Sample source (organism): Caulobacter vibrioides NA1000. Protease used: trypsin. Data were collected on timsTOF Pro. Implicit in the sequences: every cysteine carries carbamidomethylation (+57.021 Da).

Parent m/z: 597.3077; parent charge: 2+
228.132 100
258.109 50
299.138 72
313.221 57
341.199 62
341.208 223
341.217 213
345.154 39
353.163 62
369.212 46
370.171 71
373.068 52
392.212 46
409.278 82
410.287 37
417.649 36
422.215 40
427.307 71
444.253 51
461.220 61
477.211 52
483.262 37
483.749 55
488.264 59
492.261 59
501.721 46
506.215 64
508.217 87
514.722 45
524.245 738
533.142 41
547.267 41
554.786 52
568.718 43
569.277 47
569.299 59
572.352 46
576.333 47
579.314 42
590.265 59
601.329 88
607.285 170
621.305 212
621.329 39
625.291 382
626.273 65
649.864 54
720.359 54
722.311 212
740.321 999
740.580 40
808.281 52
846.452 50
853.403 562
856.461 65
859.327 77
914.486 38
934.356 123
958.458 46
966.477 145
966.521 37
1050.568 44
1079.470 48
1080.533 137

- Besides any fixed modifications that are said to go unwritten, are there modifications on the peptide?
  No, there is none to report.

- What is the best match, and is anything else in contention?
  LNIIDTPGHVD 99%

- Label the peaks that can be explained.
  228.13  b2
313.22  a3
341.22  b3
370.17  y3
483.75  y9^2
524.25  y5
607.29  y6-H2O
625.29  y6
722.31  y7-H2O
740.32  y7
853.40  y8
966.48  y9
1080.53  y10